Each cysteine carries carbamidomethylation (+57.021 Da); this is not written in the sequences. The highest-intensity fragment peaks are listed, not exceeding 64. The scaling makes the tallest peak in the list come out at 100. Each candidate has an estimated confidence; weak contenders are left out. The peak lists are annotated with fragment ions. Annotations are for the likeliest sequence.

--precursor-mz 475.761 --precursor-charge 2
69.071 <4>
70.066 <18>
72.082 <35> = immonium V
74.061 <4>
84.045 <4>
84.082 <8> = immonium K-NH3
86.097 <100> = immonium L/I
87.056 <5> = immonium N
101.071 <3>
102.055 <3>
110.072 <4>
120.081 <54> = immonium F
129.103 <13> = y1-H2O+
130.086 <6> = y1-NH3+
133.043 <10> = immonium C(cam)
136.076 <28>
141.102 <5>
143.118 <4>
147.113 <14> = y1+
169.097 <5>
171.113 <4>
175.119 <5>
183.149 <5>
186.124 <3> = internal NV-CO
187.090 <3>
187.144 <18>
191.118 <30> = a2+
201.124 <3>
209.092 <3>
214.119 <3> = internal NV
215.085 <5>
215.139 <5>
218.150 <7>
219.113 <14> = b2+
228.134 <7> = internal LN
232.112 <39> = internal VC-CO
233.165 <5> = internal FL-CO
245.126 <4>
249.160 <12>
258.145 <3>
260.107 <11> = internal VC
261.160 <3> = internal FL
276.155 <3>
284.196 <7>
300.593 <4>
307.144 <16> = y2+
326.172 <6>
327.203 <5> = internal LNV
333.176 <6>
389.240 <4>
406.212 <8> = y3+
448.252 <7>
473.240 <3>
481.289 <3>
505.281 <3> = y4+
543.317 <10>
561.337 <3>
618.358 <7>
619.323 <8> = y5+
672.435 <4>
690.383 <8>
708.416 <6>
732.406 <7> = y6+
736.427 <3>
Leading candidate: AFLNVVCK, 0.99
Mods: only the fixed ones; Formula: C43H71N11O11S; Calculated monoisotopic mass: 949.5055 Da; Backbone bonds with an ion: 6 of 7; Observed mass: 949.507 Da; Order not shown by the fragments: A1-F2

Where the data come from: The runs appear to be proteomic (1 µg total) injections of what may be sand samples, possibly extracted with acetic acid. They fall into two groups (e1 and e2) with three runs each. Digestion enzyme: trypsin. The spectra were recorded with HCD fragmentation.